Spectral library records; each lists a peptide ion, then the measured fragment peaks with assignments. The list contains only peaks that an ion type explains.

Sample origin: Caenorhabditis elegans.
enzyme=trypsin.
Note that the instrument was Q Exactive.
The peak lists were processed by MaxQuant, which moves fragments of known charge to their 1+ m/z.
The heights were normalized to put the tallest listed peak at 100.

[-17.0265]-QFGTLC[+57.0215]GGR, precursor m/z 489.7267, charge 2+
175.118 (10) <y1>
231.112 (21) <a2>
259.107 (11) <b2>
289.162 (29) <y3>
399.167 (41) <b4-H2O>
417.176 (20) <b4>
432.165 (4) <y4-NH3>
449.190 (100) <y4>
512.251 (5) <b5-H2O>
562.276 (49) <y5>
Assignment confidence: 0.99

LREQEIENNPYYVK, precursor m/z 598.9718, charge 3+
147.113 (14) <y1>
246.181 (7) <y2>
335.183 (6) <y5++>
409.242 (9) <y3>
424.185 (10) <int PYY>
628.336 (11) <a5>
656.336 (100) <b5>
669.362 (60) <y5>
769.420 (10) <b6>
897.436 (12) <y7>
898.460 (14) <b7>
1009.464 (7) <y8-NH3>
1012.500 (12) <b8>
Assignment confidence: 0.99

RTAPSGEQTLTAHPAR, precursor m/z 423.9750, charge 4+
158.092 (8) <y1-NH3>
175.119 (66) <y1>
240.637 (19) <y4++>
246.157 (8) <y2>
276.154 (16) <y5++>
276.648 (8) <b6-H2O++>
301.198 (27) <a3>
310.149 (8) <int TAH>
329.193 (95) <b3>
343.209 (92) <y3>
371.158 (8) <int PSGE>
480.267 (45) <y4>
485.286 (12) <a5>
488.771 (11) <y9-H2O++>
495.271 (13) <b5-H2O>
513.278 (29) <b5>
551.305 (45) <y5>
634.320 (14) <y12++>
652.352 (100) <y6>
699.343 (32) <b7>
718.371 (17) <y14++>
765.438 (42) <y7>
866.489 (21) <y8>
976.532 (14) <y9-H2O>
977.525 (26) <y9-NH3>
Assignment confidence: 0.99